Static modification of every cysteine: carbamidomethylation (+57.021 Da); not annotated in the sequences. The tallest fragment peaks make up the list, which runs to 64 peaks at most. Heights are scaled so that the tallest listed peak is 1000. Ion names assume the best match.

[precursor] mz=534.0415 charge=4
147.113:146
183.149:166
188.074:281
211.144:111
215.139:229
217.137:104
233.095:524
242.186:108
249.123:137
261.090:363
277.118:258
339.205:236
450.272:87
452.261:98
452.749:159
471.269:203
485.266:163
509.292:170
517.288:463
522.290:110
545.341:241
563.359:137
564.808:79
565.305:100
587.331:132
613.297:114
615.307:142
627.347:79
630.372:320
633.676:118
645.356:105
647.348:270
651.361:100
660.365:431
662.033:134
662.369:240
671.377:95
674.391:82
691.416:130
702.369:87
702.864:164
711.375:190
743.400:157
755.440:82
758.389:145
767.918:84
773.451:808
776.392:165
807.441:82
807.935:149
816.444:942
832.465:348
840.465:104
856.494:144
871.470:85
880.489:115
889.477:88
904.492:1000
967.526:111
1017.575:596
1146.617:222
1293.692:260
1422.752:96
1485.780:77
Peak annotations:
ion	m/z
y1 +K	147.113
y4 +RLE	545.341
y5 +D	660.365
y6 +I	773.451
y7 +M	904.492
y7 2+	452.749
y8 +I	1017.575
y8 2+	509.292
y9 +E	1146.617
y10 +F	1293.692
y10 2+	647.348
y11 2+ +Q	711.375
y12 2+ +L	767.918
y13 2+ +P	816.444
y14 2+ +K	880.489
y14 3+	587.331
b2 +ME	261.090
b7	840.465
y6-H2O	755.440
y9-H2O 2+	564.808
y9-NH3 2+	565.305
y11-H2O 2+	702.369
y11-NH3 2+	702.864
y13-H2O 2+	807.441
y13-NH3 2+	807.935
b8-H2O 2+	485.266
a2	233.095
internal PL-CO	183.149
internal PL	211.144
internal IK	242.186
internal FE-CO	249.123
internal FE	277.118
internal PLQ	339.205
Ranked matches:
  MEIKPLQFEIMIDRLEK, probability 0.99
Formula: C96H161N23O27S2 | Protein match: Enhancer of polycomb homolog 2 (EPC2, Q52LR7) | Protein positions: 132-148 | Precursor neutral mass: 2132.137 Da | Order not fixed by the main ion series: M1-E2, R14-E16

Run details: The sample comes from Homo sapiens. Digestion protease: trypsin. The fragments were produced by HCD.